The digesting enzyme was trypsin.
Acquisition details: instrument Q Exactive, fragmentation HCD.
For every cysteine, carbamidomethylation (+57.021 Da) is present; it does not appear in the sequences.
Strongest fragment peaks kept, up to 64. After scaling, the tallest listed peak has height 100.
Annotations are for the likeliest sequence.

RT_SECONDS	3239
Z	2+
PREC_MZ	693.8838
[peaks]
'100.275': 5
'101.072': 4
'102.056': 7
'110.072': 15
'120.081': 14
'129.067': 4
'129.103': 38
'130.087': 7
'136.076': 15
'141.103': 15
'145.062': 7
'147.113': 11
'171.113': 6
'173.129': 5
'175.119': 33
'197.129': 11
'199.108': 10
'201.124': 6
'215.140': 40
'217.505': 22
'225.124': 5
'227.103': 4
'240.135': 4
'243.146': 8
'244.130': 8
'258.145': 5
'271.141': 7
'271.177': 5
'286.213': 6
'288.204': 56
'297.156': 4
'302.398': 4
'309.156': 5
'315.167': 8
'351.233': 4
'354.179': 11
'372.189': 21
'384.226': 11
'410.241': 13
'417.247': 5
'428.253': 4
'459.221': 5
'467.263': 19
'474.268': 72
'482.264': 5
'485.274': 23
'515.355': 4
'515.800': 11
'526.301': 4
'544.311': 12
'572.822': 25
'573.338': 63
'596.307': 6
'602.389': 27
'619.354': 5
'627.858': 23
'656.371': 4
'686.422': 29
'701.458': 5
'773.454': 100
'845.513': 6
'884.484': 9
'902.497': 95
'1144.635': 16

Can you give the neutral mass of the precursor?
1385.753 Da, which is the difference m/z − 1.00728 multiplied by 2.

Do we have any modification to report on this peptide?
Yes (a diglycine remnant of ubiquitin on K3).

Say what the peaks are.
175.119 y1 +R
288.204 y2 +I
417.247 y3 +E
474.268 y4 +G
573.338 y5 +V
686.422 y6 +I
773.454 y7 +S
902.497 y8 +E
1144.635 y9 +K(+114.04)
572.822 y9 2+
485.274 b3 +EIK(+114.04)
271.177 y2-NH3
884.484 y8-H2O
225.124 b2-H2O
467.263 b3-H2O
596.307 b4-H2O
102.056 a1
215.140 a2
173.129 int(SI-CO)
201.124 int(SI)
354.179 int(K(+114.04)E-H2O)
372.189 int(K(+114.04)E)
459.221 int(K(+114.04)ES)

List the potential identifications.
EIK(+114.04)ESIVGEIR
Conf.: 0.99
Lower-ranked matches: -

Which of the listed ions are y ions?
y1, y2, y3, y4, y5, y6, y7, y8 and y9.